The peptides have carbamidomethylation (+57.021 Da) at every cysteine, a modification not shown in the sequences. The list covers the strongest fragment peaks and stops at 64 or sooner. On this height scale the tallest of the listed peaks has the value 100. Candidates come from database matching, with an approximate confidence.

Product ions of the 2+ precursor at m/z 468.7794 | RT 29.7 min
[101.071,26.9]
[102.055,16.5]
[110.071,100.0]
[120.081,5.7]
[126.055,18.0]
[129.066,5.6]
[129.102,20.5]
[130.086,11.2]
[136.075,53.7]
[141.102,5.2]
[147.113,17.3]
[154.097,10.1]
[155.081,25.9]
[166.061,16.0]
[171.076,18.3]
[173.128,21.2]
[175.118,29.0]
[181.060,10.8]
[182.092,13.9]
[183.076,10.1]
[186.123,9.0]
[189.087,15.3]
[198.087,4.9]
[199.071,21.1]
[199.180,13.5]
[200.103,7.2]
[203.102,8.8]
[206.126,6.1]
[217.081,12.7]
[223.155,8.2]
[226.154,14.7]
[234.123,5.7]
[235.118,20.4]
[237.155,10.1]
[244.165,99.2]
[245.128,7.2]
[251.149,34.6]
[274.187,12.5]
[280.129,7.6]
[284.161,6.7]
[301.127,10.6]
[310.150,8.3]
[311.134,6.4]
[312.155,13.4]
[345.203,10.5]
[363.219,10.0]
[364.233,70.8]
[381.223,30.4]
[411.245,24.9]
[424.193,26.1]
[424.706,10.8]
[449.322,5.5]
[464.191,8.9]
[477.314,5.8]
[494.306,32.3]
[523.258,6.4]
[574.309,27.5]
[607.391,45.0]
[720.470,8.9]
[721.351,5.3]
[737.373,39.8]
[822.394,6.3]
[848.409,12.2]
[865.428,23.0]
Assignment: ESIIIHPK
Match probability: 99%
Formula: C43H73N11O12; Precursor mass error: +0.2 ppm; Intensity explained: 44%; Precursor neutral mass: 935.544 Da; Order not fixed by the main ion series: E1-S2
Assignments: 102.055: a1 | 110.071: imm(H) | 129.102: y1-H2O | 130.086: y1-NH3 | 147.113: y1 | 189.087: a2 | 199.071: b2-H2O | 217.081: b2 | 226.154: y2-H2O | 244.165: y2 | 312.155: b3-H2O | 364.233: int(IIH) | 381.223: y3 | 477.314: int(IIIH) | 494.306: y4 | 607.391: y5 | 720.470: y6

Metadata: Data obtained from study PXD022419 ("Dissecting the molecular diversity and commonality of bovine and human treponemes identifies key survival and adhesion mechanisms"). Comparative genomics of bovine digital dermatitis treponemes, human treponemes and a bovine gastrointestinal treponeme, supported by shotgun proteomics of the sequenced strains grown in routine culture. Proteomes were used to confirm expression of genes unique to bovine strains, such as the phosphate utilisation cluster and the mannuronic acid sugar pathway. Proteins were proteolysed with trypsin. Instrument = Q Exactive.